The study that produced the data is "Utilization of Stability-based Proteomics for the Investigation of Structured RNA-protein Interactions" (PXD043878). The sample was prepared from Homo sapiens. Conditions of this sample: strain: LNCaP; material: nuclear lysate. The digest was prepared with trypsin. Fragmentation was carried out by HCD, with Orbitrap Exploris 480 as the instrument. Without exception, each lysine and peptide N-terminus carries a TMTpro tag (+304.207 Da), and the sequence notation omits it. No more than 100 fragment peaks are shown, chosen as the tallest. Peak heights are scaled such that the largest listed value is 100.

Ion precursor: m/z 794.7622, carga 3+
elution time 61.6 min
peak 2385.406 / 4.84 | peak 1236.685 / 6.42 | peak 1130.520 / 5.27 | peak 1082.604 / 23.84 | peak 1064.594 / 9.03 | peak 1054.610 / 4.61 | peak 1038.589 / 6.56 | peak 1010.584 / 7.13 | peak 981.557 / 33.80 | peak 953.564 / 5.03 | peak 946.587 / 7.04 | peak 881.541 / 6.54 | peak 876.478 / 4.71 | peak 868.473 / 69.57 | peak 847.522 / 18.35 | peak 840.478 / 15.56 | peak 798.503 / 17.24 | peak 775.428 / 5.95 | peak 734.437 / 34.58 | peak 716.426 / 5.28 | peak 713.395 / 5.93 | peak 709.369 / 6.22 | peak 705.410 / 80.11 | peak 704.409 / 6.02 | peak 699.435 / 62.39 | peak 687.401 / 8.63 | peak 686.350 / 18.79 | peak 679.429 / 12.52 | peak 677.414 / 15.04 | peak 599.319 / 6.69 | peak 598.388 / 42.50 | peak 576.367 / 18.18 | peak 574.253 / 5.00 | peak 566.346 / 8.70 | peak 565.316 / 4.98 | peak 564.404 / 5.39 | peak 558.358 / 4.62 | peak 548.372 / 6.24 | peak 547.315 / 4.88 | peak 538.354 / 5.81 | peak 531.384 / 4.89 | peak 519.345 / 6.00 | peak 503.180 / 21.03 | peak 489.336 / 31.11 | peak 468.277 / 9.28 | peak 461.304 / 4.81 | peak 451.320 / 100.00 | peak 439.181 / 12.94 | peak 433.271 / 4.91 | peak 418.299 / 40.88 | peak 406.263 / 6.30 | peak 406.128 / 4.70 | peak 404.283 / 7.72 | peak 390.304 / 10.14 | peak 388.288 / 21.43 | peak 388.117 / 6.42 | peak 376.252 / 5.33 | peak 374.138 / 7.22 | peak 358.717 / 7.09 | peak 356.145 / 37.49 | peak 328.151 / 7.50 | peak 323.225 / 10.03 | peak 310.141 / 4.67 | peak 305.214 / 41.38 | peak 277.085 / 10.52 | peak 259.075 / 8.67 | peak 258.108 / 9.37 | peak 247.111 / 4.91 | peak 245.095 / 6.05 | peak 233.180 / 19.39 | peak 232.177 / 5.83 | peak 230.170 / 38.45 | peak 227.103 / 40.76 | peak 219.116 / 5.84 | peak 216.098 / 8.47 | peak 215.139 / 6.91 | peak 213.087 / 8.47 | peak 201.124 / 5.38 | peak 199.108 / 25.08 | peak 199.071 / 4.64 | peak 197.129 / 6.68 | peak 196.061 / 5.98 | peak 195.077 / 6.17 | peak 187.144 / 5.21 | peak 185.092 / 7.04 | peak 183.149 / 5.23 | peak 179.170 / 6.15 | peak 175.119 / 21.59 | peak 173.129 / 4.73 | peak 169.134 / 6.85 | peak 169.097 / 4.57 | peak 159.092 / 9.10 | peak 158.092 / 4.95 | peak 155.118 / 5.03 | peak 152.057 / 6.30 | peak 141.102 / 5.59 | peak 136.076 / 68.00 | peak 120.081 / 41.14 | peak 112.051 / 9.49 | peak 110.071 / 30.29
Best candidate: LASEYLTPEEM(ox)VTFK
Certainty: very strong, 99%
Mods: oxidation on M11
Chemical formula: C96[13C]14H174N18[15N]4O33S
Monoisotopic mass: 2381.2685 Da
Error: -1.6 ppm
Matched intensity: 65%
Bond coverage: 11 of 14
Protein match: U4/U6.U5 tri-snRNP-associated protein 1 (SART1, O43290)
Protein positions: 386-400
Organism: Homo sapiens
Precursor neutral mass: 2381.265 Da
Residues the ladder does not order: P8-M11
Matched peaks:
- 120.081: F immonium
- 136.076: Y immonium
- 173.129: VT-28 internal
- 187.144: LT-28 internal
- 197.129: LT-18 internal
- 199.108: TP internal
- 201.124: VT internal
- 215.139: LT internal
- 219.116: M(ox)V-28 internal
- 227.103: PE internal
- 247.111: M(ox)V internal
- 259.075: EM(ox)-18 internal
- 277.085: EM(ox) internal
- 305.214: whole tag
- 310.141: TPE-18 internal
- 328.151: TPE internal
- 356.145: PEE internal
- 388.117: EEM(ox)-18 internal
- 390.304: a1
- 406.128: EEM(ox) internal
- 418.299: b1
- 451.320: y1
- 489.336: b2
- 503.180: PEEM(ox) internal
- 548.372: a3
- 558.358: b3-18
- 576.367: b3
- 598.388: y2
- 677.414: a4
- 687.401: b4-18
- 699.435: y3
- 705.410: b4
- 798.503: y4
- 840.478: a5
- 868.473: b5
- 881.541: y5-64
- 953.564: a6
- 981.557: b6
- 1010.584: y6-64
- 1054.610: a7
- 1064.594: b7-18
- 1082.604: b7
- 1236.685: y8-64